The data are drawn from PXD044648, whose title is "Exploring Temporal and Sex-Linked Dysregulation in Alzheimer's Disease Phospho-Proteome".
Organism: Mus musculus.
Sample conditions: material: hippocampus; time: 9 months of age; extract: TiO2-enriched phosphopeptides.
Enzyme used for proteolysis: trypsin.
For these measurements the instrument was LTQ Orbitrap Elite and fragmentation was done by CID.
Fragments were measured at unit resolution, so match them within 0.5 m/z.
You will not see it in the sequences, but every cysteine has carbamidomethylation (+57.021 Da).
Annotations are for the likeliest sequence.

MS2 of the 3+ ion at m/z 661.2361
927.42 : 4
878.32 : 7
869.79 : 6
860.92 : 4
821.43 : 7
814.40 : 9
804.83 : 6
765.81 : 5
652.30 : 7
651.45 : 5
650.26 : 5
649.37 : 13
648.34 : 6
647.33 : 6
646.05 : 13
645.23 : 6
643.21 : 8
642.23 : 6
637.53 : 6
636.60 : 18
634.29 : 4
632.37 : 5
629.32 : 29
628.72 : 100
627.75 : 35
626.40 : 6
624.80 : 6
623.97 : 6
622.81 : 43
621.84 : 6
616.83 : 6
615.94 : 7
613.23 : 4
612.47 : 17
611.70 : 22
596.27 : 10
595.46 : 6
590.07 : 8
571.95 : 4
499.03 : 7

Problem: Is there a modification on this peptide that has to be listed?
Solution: Yes - phosphorylation on S5 and phosphorylation on S9.

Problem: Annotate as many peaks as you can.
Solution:
  611.70 b10-98^2
  628.72 prec-98^3
  645.23 y5-18
  804.83 b13-98^2
  814.40 y12^2

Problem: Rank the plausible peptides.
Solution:
1. KPEDS[+79.9663]ERDS[+79.9663]DEEEEK [0.99]

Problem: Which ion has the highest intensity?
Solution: m/z 628.72 corresponds to prec-98^3, i.e. the whole peptide after loss of phosphoric acid.